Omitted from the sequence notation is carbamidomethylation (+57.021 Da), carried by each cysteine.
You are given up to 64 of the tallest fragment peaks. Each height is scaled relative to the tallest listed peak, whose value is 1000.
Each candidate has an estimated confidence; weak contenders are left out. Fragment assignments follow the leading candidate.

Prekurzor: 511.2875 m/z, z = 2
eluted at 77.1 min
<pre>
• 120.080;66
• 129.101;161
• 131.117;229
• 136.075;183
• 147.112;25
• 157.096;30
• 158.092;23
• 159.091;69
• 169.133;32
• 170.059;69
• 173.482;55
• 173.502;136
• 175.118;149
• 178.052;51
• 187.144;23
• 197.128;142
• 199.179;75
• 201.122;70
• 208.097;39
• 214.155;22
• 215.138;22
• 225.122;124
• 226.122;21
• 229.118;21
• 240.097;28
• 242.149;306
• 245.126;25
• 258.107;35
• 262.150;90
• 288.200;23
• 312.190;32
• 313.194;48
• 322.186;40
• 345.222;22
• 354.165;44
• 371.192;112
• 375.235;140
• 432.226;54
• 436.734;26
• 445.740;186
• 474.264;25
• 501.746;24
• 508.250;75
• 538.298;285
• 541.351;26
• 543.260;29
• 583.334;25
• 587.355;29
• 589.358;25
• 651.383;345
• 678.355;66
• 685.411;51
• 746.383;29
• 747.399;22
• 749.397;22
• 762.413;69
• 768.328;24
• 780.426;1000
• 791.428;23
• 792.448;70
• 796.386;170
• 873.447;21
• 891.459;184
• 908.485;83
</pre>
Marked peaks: y1 +R 175.118, y2 +S 262.150, y3 +I 375.235, y4 +Y 538.298, y5 +L 651.383, y6 +E 780.426, y7 +Q 908.485, b2 +LQ 242.149, b3 +E 371.192, y1-NH3 158.092, y2-NH3 245.126, y6-H2O 762.413, y7-NH3 891.459, y7-H2O^2 445.740, b2-NH3 225.122, b3-NH3 354.165, a2 214.155, int(IS) 201.122, int(QE-H2O) 240.097, int(QE) 258.107, imm. Y 136.075
Ranking:
- LQELYISR	99%
Chemical formula: C46H76N12O14 | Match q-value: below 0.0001 | Source protein: Toll-like receptor 2 (Tlr2, Q9QUN7) | Organism: Mus musculus | Residues whose order the peaks leave open: none

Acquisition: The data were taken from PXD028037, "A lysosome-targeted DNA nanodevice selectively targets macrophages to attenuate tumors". organism=Mus musculus. Peptides were produced with trypsin as the protease. The mass spectrometer used was Orbitrap Fusion Lumos, with HCD as the fragmentation method.